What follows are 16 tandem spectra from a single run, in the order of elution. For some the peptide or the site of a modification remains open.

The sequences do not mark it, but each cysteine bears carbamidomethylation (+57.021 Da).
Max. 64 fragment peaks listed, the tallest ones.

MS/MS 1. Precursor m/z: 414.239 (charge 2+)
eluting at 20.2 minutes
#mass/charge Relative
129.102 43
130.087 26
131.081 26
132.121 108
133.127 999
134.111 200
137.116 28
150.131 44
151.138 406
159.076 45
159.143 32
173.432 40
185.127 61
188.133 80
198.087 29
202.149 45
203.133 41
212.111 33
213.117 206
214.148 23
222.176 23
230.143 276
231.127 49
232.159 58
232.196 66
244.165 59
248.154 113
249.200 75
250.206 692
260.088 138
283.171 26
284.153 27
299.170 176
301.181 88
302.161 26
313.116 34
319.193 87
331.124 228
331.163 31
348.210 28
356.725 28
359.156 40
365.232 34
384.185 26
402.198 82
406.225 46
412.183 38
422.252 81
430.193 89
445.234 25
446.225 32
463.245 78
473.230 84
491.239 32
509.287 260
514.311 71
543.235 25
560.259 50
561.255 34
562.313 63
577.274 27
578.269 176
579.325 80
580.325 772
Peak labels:
* 131.081 = AS-CO internal
* 133.127 = y1-H2O
* 134.111 = y1-NH3
* 151.138 = y1
* 159.076 = AS internal
* 230.143 = b2-H2O
* 231.127 = b2-NH3
* 232.196 = y2-H2O
* 248.154 = b2
* 250.206 = y2
* 260.088 = SGD internal
* 301.181 = b3-H2O
* 319.193 = b3
* 331.124 = ASGD internal
* 348.210 = y3-NH3
* 356.725 = y7^2
* 359.156 = SGDV internal
* 365.232 = y3
* 406.225 = b4
* 422.252 = y4
* 445.234 = b5-H2O
* 463.245 = b5
* 509.287 = y5
* 560.259 = b6-H2O
* 562.313 = y6-H2O
* 578.269 = b6
* 580.325 = y6
Best hit: DK[+4.0251]ASGDVK[+4.0251] [very strong, 99%]
Bonds covered: 7 of 7
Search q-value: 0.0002
Neutral mass: 826.463 Da
Order taken from the database: none

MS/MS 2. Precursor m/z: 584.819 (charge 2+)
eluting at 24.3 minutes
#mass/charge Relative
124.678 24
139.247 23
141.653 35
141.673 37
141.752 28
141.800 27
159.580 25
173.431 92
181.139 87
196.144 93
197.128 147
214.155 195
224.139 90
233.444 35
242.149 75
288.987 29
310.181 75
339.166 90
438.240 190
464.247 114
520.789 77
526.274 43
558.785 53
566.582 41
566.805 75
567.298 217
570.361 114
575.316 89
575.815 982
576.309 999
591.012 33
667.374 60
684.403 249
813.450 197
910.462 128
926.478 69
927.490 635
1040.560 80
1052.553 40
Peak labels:
* 181.139 = y1
* 214.155 = a2
* 224.139 = b2-H2O
* 242.149 = b2
* 310.181 = y2
* 339.166 = b3-NH3
* 438.240 = y3
* 464.247 = y7^2
* 520.789 = y8^2
* 570.361 = y4
* 575.815 = p-H2O^2
* 576.309 = p-NH3^2
* 667.374 = y5-NH3
* 684.403 = y5
* 813.450 = y6
* 910.462 = y7-NH3
* 927.490 = y7
Best hit: QLNENK[+4.0251]QER[+6.0201] [very strong, 99%]
Bonds covered: 8 of 8
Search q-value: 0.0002
Neutral mass: 1167.623 Da
Order taken from the database: none

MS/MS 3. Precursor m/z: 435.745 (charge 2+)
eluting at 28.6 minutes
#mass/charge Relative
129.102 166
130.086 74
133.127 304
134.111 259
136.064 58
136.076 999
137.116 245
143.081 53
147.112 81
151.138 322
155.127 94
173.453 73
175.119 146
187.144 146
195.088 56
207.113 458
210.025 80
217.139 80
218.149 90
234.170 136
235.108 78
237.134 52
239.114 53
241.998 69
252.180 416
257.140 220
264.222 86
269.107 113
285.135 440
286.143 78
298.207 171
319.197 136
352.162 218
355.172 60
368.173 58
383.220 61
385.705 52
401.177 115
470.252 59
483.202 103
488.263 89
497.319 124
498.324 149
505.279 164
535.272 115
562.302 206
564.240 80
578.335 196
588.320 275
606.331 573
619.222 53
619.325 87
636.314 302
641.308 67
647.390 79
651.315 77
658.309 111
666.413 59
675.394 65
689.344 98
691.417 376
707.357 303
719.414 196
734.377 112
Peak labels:
* 137.116 = y1-H2O
* 155.127 = y1
* 234.170 = y2-H2O
* 252.180 = y2
* 383.220 = y3
* 470.252 = b4-H2O
* 488.263 = b4
* 734.377 = y6
Best hit: K[+8.0142]DVHMPK[+8.0142] [weak, 40%]
Neutral mass: 869.475 Da

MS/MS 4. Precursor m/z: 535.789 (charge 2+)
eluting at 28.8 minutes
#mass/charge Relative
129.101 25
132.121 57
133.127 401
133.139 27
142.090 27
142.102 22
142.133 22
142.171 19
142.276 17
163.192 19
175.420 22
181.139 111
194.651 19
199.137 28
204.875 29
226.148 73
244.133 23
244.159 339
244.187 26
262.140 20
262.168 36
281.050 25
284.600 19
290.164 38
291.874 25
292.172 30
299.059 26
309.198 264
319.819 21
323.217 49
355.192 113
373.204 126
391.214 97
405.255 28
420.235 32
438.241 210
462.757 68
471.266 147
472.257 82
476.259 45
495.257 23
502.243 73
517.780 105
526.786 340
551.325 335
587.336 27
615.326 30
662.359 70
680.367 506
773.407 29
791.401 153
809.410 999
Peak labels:
* 181.139 = y1
* 244.159 = b2-H2O
* 262.168 = b2
* 292.172 = y2-NH3
* 309.198 = y2
* 373.204 = b3-H2O
* 391.214 = b3
* 405.255 = y3-NH3
* 502.243 = b4-H2O
* 526.786 = p-H2O^2
* 551.325 = y4
* 662.359 = y5-H2O
* 680.367 = y5
* 791.401 = y6-H2O
* 809.410 = y6
Best hit: K[+4.0251]EEEEIQR[+6.0201] [weak, 60%] or EK[+4.0251]EEEIQR[+6.0201] [very weak, 35%]
Neutral mass: 1069.563 Da

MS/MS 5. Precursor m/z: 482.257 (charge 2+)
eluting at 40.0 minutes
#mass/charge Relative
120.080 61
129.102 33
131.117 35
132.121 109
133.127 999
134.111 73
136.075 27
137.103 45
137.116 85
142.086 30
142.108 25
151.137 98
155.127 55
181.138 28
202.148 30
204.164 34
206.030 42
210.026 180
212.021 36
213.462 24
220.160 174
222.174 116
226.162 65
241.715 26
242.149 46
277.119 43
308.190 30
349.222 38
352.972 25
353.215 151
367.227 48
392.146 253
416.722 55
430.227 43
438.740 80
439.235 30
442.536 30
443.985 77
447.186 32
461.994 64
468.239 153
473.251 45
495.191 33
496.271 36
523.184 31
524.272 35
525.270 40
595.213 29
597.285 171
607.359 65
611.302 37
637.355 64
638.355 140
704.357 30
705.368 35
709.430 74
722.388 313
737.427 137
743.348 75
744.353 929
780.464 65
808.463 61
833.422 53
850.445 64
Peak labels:
* 120.080 = immonium F
* 133.127 = y1-H2O
* 134.111 = y1-NH3
* 151.137 = y1
* 202.148 = b2-H2O
* 204.164 = y2-H2O
* 220.160 = b2
* 222.174 = y2
* 353.215 = y3
* 367.227 = b3
* 392.146 = FED internal
* 430.227 = y7-NH3^2
* 438.740 = y7^2
* 468.239 = y4
* 473.251 = p-H2O^2
* 496.271 = b4
* 523.184 = FEDM internal
* 597.285 = y5
* 611.302 = b5
* 744.353 = y6
Best hit: SK[+4.0251]FEDMAK[+4.0251] [very strong, 99%]
Bonds covered: 7 of 7
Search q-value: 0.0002
Neutral mass: 962.499 Da
Order taken from the database: none

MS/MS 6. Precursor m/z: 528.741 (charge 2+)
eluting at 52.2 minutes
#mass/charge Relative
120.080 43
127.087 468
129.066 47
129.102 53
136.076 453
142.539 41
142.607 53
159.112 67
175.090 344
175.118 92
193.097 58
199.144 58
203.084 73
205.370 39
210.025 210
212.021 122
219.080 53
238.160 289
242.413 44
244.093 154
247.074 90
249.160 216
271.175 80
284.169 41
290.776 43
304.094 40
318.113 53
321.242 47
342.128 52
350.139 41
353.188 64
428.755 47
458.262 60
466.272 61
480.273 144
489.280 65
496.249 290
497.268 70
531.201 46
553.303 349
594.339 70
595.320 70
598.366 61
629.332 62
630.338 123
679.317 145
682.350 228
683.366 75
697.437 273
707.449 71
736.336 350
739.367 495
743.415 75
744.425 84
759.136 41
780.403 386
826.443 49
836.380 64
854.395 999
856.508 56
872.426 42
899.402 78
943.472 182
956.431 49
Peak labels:
* 129.066 = b2
* 244.093 = b3
* 284.169 = y2
* 496.249 = y4
* 595.320 = y5
* 682.350 = y6
Best hit: GADMSVPDEK[+8.0142] [moderate, 80%]
Neutral mass: 1055.467 Da

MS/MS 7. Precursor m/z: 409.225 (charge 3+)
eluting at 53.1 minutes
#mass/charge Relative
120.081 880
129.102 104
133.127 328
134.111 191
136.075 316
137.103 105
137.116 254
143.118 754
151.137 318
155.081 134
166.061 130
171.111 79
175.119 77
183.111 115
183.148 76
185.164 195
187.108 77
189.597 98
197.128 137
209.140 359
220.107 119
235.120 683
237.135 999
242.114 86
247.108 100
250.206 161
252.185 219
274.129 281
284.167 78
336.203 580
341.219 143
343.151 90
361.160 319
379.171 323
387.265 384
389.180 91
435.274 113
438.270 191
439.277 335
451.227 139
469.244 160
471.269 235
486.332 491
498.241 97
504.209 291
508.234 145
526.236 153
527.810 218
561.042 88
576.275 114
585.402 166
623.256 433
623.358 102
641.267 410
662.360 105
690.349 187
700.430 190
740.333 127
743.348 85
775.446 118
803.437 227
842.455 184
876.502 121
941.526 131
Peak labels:
* 120.081 = immonium F
* 133.127 = y1-H2O
* 134.111 = y1-NH3
* 151.137 = y1
* 235.120 = b2
* 242.114 = PGS internal
* 250.206 = y2
* 274.129 = b3-H2O
* 336.203 = VVH internal
* 361.160 = b4-H2O
* 379.171 = b4
* 387.265 = y3
* 389.180 = PGSF internal
* 435.274 = VVHV internal
* 451.227 = DVVH internal
* 486.332 = y4
* 498.241 = a5
* 504.209 = PGSFD internal
* 508.234 = b5-H2O
* 526.236 = b5
* 585.402 = y5
* 623.256 = b6-H2O
* 641.267 = b6
* 700.430 = y6
* 740.333 = b7
Best hit: HPGSFDVVHVK[+4.0251] [very strong, 99%]
Bonds covered: 8 of 10
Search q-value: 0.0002
Neutral mass: 1224.653 Da
Order taken from the database: H1-P2, G3-S4

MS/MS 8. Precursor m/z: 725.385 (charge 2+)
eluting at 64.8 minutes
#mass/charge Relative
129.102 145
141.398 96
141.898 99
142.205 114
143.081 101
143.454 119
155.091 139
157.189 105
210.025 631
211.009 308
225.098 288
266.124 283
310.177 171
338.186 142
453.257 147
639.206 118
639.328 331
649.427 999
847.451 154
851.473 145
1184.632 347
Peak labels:
* 266.124 = b2
* 453.257 = y5
* 639.328 = y7
* 851.473 = y9
* 1184.632 = y12
Best hit: HQSFVLVGETGSGK[+4.0251] [strong, 85%]
Bonds covered: 4 of 13
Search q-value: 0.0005
Neutral mass: 1448.755 Da
Order taken from the database: H1-Q2, S3-V5, L6-V7, G8-E9, T10-K14

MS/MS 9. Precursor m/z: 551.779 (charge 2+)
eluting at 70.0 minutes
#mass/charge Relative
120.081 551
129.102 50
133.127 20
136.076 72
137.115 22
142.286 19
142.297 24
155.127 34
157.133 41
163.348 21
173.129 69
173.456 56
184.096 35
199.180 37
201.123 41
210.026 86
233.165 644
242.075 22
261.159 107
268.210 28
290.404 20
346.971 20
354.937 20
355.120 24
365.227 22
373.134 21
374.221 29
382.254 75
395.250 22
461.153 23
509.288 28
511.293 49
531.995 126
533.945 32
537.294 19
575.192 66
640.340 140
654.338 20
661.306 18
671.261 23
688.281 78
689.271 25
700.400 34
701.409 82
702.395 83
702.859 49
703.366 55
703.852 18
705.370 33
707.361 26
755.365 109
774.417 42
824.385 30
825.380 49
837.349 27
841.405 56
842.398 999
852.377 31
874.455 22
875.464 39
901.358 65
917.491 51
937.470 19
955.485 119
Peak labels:
* 120.081 = immonium F
* 137.115 = y1-H2O
* 155.127 = y1
* 173.129 = LS-CO internal
* 201.123 = LS internal
* 233.165 = a2
* 261.159 = b2
* 268.210 = y2
* 365.227 = y3-NH3
* 373.134 = EEN internal
* 382.254 = y3
* 461.153 = SDEE internal
* 511.293 = y4
* 640.340 = y5
* 755.365 = y6
* 824.385 = y7-H2O
* 825.380 = y7-NH3
* 842.398 = y7
* 937.470 = y8-H2O
* 955.485 = y8
Best hit: FLSDEENLK[+8.0142] [very strong, 99%]
Bonds covered: 8 of 8
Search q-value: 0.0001
Neutral mass: 1101.543 Da
Order taken from the database: none

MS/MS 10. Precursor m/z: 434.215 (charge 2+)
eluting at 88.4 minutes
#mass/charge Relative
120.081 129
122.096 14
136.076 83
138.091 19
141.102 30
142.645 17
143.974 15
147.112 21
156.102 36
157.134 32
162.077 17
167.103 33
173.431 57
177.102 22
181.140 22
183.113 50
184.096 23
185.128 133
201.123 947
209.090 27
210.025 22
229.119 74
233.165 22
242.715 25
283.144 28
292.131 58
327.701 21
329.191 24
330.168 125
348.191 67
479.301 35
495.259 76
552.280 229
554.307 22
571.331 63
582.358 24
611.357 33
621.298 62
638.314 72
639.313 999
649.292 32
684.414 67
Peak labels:
* 120.081 = immonium F
* 136.076 = immonium Y
* 185.128 = y1
* 201.123 = a2
* 229.119 = b2
* 292.131 = SGF internal
* 348.191 = y2
* 495.259 = y3
* 552.280 = y4
* 621.298 = y5-H2O
* 639.313 = y5
Best hit: DLSGFYR[+10.0083] [very strong, 99%]
Bonds covered: 5 of 6
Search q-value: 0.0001
Neutral mass: 866.415 Da
Order taken from the database: D1-L2

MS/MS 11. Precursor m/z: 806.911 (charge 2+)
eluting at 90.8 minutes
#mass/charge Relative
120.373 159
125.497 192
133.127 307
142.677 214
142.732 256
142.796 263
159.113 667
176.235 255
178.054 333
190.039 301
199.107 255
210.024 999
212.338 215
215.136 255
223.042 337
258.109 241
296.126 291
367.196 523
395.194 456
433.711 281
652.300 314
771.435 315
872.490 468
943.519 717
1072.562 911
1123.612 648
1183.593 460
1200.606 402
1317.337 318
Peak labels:
* 199.107 = a2
* 258.109 = QE internal
* 296.126 = b3-H2O
* 395.194 = b4-H2O
* 652.300 = b6-H2O
* 771.435 = y7
* 872.490 = y8
* 943.519 = y9
* 1072.562 = y10
* 1183.593 = y11-NH3
Best hit: EPSVQEATSTSDILK[+8.0142] [strong, 90%]
Bonds covered: 4 of 14
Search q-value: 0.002
Neutral mass: 1611.807 Da
Order taken from the database: E1-Q5, S9-K15

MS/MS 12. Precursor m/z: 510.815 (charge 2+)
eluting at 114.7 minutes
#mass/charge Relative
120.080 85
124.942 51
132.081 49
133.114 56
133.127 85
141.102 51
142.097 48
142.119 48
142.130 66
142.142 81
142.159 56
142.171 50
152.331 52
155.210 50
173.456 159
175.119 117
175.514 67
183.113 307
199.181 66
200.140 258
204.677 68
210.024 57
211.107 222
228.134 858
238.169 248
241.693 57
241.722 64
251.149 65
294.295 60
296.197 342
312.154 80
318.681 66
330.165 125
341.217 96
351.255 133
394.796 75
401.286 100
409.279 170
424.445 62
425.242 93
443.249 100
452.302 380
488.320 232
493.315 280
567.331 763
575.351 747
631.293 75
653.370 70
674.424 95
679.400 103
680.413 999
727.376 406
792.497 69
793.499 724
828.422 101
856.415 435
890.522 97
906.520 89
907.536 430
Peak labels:
* 133.127 = y1-H2O
* 200.140 = a2
* 211.107 = b2-NH3
* 228.134 = b2
* 238.169 = y2
* 312.154 = LDT-H2O internal
* 330.165 = LDT internal
* 341.217 = b3
* 351.255 = y3
* 443.249 = ILDT internal
* 452.302 = y4
* 567.331 = y5
* 680.413 = y6
* 793.499 = y7
* 890.522 = y8-NH3
* 907.536 = y8
Best hit: LNILDTLSK[+4.0251] [very strong, 99%]
Bonds covered: 7 of 8
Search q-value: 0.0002
Neutral mass: 1019.615 Da
Order taken from the database: S8-K9

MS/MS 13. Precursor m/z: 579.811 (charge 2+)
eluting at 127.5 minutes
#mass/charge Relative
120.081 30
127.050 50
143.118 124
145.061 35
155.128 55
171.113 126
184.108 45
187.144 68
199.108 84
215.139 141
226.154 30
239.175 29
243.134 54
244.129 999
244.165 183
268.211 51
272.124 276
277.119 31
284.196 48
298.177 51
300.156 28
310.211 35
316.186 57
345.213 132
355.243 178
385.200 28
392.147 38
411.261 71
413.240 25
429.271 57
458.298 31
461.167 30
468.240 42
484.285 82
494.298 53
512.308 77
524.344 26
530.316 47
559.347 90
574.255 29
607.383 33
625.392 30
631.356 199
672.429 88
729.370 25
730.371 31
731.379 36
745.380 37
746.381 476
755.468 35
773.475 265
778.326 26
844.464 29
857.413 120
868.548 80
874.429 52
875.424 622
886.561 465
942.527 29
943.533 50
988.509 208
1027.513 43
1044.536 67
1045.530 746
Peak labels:
* 120.081 = immonium F
* 143.118 = a2
* 155.128 = y1
* 171.113 = b2
* 215.139 = LE-CO internal
* 243.134 = LE internal
* 268.211 = y2
* 277.119 = FE internal
* 284.196 = b3
* 300.156 = GLE internal
* 355.243 = y3
* 392.147 = EDF internal
* 413.240 = b4
* 484.285 = y4
* 631.356 = y5
* 746.381 = y6
* 857.413 = y7-H2O
* 875.424 = y7
* 988.509 = y8
* 1027.513 = y9-H2O
* 1045.530 = y9
Best hit: LGLEDFESLK[+8.0142] [very strong, 99%]
Bonds covered: 9 of 9
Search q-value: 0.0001
Neutral mass: 1157.607 Da
Order taken from the database: none

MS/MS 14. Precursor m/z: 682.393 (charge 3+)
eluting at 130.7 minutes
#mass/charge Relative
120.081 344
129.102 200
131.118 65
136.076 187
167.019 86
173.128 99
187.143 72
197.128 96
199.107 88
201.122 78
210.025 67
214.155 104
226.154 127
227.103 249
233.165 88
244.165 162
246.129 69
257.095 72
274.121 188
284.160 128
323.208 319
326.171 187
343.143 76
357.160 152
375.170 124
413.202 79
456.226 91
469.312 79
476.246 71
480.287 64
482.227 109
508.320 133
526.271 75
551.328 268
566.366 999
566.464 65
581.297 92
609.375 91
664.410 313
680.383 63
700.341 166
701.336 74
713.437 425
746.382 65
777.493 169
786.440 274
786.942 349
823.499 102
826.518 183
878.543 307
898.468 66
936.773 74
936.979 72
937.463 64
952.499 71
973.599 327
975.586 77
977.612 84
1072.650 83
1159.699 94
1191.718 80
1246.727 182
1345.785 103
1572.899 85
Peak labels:
* 214.155 = a2
* 476.246 = b8-H2O^2
* 480.287 = y4
* 526.271 = b9-NH3^2
* 551.328 = y5
* 664.410 = y6
* 777.493 = y7
* 878.543 = y8
* 977.612 = y9
* 1191.718 = y11
Best hit: QLLDDHK[+4.0251]DVVTLLAEGLR[+6.0201] [strong, 90%]
Bonds covered: 7 of 17
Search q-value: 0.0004
Neutral mass: 2044.157 Da
Order taken from the database: Q1-K7, D8-V9, E15-R18

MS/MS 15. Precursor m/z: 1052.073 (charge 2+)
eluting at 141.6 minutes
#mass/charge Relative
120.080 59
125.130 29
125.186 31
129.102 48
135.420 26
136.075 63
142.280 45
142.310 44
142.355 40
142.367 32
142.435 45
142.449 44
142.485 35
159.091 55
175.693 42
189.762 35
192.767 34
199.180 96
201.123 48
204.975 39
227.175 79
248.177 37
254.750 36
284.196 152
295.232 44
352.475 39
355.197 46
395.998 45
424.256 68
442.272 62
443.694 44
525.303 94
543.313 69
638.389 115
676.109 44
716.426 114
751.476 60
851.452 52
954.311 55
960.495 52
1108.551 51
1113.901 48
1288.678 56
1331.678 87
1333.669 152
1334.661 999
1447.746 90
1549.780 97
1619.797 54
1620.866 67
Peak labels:
* 120.080 = immonium F
* 136.075 = immonium Y
* 199.180 = a2
* 201.123 = LS internal
* 227.175 = b2
* 284.196 = b3
* 638.389 = b7-H2O
* 716.426 = y6
* 751.476 = b8-H2O
* 960.495 = y8
* 1334.661 = y11
* 1447.746 = y12
Best hit: LIGLSATLPNYEDVATFLR[+10.0083] [strong, 90%]
Bonds covered: 6 of 18
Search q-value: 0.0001
Neutral mass: 2102.131 Da
Order taken from the database: L4-T7, P9-Y11, E12-D13, V14-R19

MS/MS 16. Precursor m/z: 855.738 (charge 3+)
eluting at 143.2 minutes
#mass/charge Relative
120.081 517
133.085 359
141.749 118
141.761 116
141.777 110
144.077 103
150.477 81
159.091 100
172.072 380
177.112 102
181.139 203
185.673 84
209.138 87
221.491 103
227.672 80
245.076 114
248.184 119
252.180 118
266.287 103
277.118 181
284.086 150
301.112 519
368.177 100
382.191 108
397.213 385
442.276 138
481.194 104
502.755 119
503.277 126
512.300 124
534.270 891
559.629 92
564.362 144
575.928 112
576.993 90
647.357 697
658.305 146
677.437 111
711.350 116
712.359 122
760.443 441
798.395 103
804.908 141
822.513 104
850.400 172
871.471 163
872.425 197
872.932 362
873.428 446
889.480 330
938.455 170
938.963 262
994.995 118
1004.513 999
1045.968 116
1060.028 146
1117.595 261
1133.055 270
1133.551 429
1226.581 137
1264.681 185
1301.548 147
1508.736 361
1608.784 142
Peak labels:
* 120.081 = immonium F
* 144.077 = a2
* 172.072 = b2
* 181.139 = y1
* 245.076 = DE internal
* 277.118 = EF internal
* 284.086 = b3-NH3
* 301.112 = b3
* 368.177 = MHV internal
* 382.191 = LMH internal
* 397.213 = y3
* 502.755 = y8^2
* 534.270 = y4
* 647.357 = y5
* 760.443 = y6
* 871.471 = y7-H2O
* 872.932 = y14^2
* 873.428 = y14^2 13C
* 889.480 = y7
* 938.455 = y15^2
* 938.963 = y15^2 13C
* 994.995 = y16^2
* 1004.513 = y8
* 1117.595 = y9
* 1133.055 = y18^2
* 1133.551 = y18^2 13C
* 1264.681 = y10
* 1301.548 = b11
* 1508.736 = y12
Best hit: NGEFELMHVDEFIDELLHSER[+6.0201] [very strong, 99%]
Bonds covered: 15 of 20
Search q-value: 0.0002
Neutral mass: 2564.192 Da
Order taken from the database: N1-G2, F4-E5, H8-V9, D10-E11, S19-E20

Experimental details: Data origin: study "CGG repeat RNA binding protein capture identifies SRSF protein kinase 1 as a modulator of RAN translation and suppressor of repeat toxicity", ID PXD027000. Derived from Homo sapiens. Triplex SILAC HEK293T, PP7-tagged RNA baits captured with PCP-3xFLAG on M2 FLAG beads; on-bead DTT reduction and trypsin digestion; 50 cm PepMap C18 nano-LC, 180 min gradient; Orbitrap Fusion. The protease here was trypsin. Which instrument and fragmentation? Orbitrap Fusion and HCD.